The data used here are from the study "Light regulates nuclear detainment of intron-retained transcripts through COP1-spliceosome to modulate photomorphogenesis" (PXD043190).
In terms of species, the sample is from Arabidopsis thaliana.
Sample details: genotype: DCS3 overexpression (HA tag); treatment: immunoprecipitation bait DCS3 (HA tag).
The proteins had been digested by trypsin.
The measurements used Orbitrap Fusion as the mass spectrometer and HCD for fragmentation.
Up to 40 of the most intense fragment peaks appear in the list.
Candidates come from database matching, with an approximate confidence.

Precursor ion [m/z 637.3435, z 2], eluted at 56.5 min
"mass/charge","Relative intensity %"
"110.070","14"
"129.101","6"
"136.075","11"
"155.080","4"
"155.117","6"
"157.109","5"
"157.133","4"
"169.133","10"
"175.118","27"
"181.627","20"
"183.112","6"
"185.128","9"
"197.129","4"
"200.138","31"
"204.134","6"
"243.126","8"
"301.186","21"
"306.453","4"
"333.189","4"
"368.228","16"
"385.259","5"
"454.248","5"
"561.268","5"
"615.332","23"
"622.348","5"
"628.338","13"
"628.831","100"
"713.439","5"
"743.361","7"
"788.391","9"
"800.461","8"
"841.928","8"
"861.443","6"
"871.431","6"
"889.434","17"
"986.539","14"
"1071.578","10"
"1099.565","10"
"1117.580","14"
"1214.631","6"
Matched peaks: 175.118 -> y1 +R, 385.259 -> y3 +PL, 713.439 -> y6 +VQT, 800.461 -> y7 +S, 986.539 -> y8 +W, 1117.580 -> y9 +M, 561.268 -> b4, 788.391 -> b6 +VQ, 889.434 -> b7 +T, 1099.565 -> b9 +PL, 157.109 -> y1-H2O, 368.228 -> y3-NH3, 871.431 -> b7-H2O, 861.443 -> a7, 1071.578 -> a9, 628.338 -> precursor-H2O(2+), 628.831 -> precursor-NH3(2+)
What it could be:
1. RMWSVQTPLR, near certain, 99%
Elemental formula: C56H92N18O14S | Mass error: -2.9 ppm | Share of listed intensity explained: 55% | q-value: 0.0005 | Precursor neutral mass: 1272.672 Da | Order not shown by the fragments: V5-Q6, P8-L9